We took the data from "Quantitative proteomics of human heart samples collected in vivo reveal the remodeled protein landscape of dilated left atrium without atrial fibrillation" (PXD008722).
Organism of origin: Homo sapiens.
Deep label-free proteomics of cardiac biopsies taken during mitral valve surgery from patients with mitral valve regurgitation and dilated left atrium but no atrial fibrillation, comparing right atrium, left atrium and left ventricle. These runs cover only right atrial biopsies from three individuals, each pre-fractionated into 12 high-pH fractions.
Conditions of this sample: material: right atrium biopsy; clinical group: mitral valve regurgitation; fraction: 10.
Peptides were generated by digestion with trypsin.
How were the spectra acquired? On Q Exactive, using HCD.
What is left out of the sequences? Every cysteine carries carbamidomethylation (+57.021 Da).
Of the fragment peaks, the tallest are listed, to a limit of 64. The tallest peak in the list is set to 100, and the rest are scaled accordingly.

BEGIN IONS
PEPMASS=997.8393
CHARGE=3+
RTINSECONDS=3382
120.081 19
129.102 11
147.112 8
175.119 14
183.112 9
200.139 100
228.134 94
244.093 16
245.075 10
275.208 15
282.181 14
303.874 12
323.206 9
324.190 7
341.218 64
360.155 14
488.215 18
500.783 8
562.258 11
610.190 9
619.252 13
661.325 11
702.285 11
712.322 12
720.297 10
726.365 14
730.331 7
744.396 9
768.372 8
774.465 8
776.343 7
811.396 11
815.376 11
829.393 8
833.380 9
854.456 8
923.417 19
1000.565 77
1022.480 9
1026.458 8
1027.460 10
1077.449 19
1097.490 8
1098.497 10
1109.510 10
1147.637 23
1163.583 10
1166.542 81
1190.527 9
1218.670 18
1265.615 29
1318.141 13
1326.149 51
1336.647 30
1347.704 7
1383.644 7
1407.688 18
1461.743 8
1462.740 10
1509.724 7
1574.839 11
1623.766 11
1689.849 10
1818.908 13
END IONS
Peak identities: 147.112 is y1 +K, 275.208 is y2 +K, 774.465 is y6, 1000.565 is y8 +PE, 500.783 is y8++, 1147.637 is y9 +F, 1218.670 is y10 +A, 1347.704 is y11 +E, 1461.743 is y12 +N, 1574.839 is y13 +L, 1689.849 is y14 +D, 1818.908 is y15 +E, 1326.149 is y22++, 228.134 is b2 +NL, 341.218 is b3 +I, 129.102 is y1-H2O, 323.206 is b3-H2O, 324.190 is b3-NH3, 811.396 is b7-NH3, 200.139 is a2, 244.093 is internal DQ, 245.075 is internal ED, 360.155 is internal PFD, 488.215 is internal PFDQ, 619.252 is internal PFDQM, 720.297 is internal PFDQMT, 726.365 is internal PETK(ac)LD, 120.081 is imm(F), 1462.740 is y12 isotope
Best candidate: NLIPFDQMTIEDLNEAFPETK(ac)LDKK
Assignment confidence: fairly high, 85%
Chemical formula: C134H211N31O44S
Monoisotopic mass: 2990.4947 Da
Precursor mass error: +0.5 ppm
Cleavages seen: 13 of 24
Protein match: ATP synthase peripheral stalk subunit d, mitochondrial (ATP5PD, O75947)
Organism: Homo sapiens